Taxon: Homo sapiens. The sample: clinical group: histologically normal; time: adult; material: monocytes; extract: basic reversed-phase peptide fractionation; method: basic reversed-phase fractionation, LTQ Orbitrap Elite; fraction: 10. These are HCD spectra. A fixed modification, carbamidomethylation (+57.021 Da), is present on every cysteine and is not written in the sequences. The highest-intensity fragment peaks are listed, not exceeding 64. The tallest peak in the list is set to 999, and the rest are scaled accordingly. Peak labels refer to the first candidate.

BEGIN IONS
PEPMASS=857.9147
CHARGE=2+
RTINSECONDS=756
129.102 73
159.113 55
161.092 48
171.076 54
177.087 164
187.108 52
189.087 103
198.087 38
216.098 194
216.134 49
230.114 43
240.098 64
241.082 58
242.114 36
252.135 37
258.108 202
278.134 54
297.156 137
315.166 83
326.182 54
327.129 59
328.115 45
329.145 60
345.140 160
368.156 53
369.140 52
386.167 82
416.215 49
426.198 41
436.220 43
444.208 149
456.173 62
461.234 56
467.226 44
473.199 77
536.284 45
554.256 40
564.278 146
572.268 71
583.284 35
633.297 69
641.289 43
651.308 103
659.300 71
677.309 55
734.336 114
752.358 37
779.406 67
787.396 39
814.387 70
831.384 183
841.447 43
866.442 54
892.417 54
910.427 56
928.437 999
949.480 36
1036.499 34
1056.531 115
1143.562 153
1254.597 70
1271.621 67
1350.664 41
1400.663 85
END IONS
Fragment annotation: 177.087 y2 +SA, 278.134 y3 +T, 677.309 y8, 734.336 y9 +G, 831.384 y10 +P, 928.437 y11 +P, 1056.531 y12 +K, 1143.562 y13 +S, 1271.621 y14 +Q, 1400.663 y15 +E, 187.108 b2 +VS, 315.166 b3 +Q, 444.208 b4 +E, 572.268 b5 +Q, 659.300 b6 +S, 787.396 b7 +K, 1350.664 b14, 910.427 y11-H2O, 1254.597 y14-NH3, 297.156 b3-H2O, 426.198 b4-H2O, 554.256 b5-H2O, 641.289 b6-H2O, 866.442 b8-H2O, 159.113 a2, 416.215 a4, 161.092 int ST-CO, 171.076 int ST-H2O, 189.087 int ST, 198.087 int SQ-H2O, 216.098 int SQ, 216.134 int SK, 230.114 int QE-CO, 240.098 int QE-H2O, 242.114 int GPS, 252.135 int PPG, 258.108 int QE, 327.129 int SQE-H2O, 345.140 int SQE, 368.156 int QEQ-H2O, 386.167 int QEQ, 436.220 int PPGPS, 467.226 int PGPSGA, 473.199 int SQEQ
Shortlist:
  VSQEQSKPPGPSGASTSA - 99%
Mods: none
Chemical formula: C70H115N21O29
Calculated mass: 1713.8170 Da
Precursor mass error: -1.2 ppm
Intensity explained: 79%
Organism: Homo sapiens
Order not shown by the fragments: V1-S2, P11-A14, S17-A18